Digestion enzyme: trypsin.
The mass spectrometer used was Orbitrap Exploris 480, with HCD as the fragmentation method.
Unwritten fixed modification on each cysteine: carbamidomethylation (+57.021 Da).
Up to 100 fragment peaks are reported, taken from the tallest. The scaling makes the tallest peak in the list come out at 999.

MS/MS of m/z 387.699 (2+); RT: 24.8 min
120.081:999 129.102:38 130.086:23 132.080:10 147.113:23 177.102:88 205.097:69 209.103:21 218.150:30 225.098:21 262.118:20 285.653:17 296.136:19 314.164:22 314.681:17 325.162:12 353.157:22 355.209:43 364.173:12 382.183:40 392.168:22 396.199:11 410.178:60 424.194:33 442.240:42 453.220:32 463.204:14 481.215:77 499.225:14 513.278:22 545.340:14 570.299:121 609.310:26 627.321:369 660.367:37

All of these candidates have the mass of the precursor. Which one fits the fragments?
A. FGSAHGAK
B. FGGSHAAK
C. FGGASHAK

Choice C (FGGASHAK).

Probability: 99%
Explained peaks: 120.08 (imm F) | 129.10 (y1-H2O) | 130.09 (y1-NH3) | 147.11 (y1) | 177.10 (a2) | 205.10 (b2) | 209.10 (internal-HA) | 218.15 (y2) | 225.10 (internal-SH) | 262.12 (b3) | 285.65 (y6^2+) | 296.14 (internal-ASH) | 314.16 (y7^2+) | 353.16 (internal-GASH) | 355.21 (y3) | 442.24 (y4) | 513.28 (y5) | 570.30 (y6) | 609.31 (y7-H2O) | 627.32 (y7)